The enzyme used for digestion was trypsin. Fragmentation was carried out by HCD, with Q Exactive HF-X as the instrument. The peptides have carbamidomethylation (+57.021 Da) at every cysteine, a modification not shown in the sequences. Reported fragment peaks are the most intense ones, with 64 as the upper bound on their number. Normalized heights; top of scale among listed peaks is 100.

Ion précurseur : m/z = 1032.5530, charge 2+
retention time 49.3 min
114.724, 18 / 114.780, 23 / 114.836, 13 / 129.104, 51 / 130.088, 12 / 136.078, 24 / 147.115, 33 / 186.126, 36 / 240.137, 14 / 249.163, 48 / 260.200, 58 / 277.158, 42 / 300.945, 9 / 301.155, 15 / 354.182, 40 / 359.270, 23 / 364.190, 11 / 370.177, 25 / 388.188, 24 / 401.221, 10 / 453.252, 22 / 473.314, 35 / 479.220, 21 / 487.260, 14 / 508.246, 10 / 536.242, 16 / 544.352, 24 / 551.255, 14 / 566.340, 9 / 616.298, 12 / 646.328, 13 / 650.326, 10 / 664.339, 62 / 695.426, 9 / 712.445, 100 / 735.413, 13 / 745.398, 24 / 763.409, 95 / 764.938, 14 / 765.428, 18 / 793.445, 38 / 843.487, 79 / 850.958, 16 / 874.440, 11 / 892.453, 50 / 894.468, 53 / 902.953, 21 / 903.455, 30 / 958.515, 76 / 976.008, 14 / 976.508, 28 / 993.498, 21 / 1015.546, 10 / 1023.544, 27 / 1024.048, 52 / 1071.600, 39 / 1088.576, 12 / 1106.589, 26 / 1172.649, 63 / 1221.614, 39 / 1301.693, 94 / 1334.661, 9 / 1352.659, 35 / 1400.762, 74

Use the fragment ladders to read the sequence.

A neutral mass of 2063.091 Da follows from the precursor at m/z 1032.5530 with charge 2+.

The y-ion series, read from the C-terminus, with a start of 19.018 (water plus a proton):
y1 147.115: +128.097 = K
y2 260.200: +113.085 = L/I
y3 359.270: +99.070 = V
y4 473.314: +114.044 = N
y5 544.352: +71.038 = A
y7 712.445: +168.093 = tentatively A + P, order unknown
y8 843.487: +131.042 = M
y9 958.515: +115.028 = D
y10 1071.600: +113.085 = L/I
y11 1172.649: +101.049 = T
y12 1301.693: +129.044 = E
y13 1400.762: +99.069 = V
Mass difference, last y ion to MH+: 663.34 = a gap, left open

b ladder (N-terminus first), start = proton (1.007):
b2 277.158: +276.151 = tentatively L/I + Y, order unknown
b3 364.190: +87.032 = S
b4 479.220: +115.030 = D
b5 536.242: +57.022 = G
b6 664.339: +128.097 = K
b7 763.409: +99.070 = V
b8 892.453: +129.044 = E
b9 993.498: +101.045 = T
b10 1106.589: +113.091 = L/I
b11 1221.614: +115.025 = D
b12 1352.659: +131.045 = M

These singly charged ions give only part of the sequence: (276.151 Da)SDGKVETLDM(168.093 Da)ANVLK. Read L as L or I.

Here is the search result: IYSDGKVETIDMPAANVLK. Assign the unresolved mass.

IY weighs 276.147, for the gap of 276.151.
PA weighs 168.090, for the gap of 168.093.
The peptide's calculated mass is 2063.061 Da.

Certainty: 99%
Fragment annotation:
y1-H2O: 129.104
y1-NH3: 130.088
immonium Y: 136.078
y1: 147.115
int(GK): 186.126
int(PAA): 240.137
a2: 249.163
y2: 260.200
b2: 277.158
int(DGK): 301.155
int(PAAN): 354.182
y3: 359.270
b3: 364.190
int(SDGK): 388.188
int(PAANV): 453.252
y4: 473.314
b4: 479.220
a5: 508.246
b5: 536.242
y5: 544.352
int(PAANVL): 566.340
b6-H2O: 646.328
b6: 664.339
y7: 712.445
a7: 735.413
b7-H2O: 745.398
b7: 763.409
y14++: 764.938
y15++: 793.445
y8: 843.487
y16++: 850.958
b8-H2O: 874.440
b8: 892.453
y17++: 894.468
b17++: 902.953
b17++ iso1: 903.455
y9: 958.515
y18++: 976.008
y18++ iso1: 976.508
b9: 993.498
prec-H2O++: 1023.544
prec-H2O++ iso1: 1024.048
y10: 1071.600
b10-H2O: 1088.576
b10: 1106.589
y11: 1172.649
b11: 1221.614
y12: 1301.693
b12: 1352.659
y13: 1400.762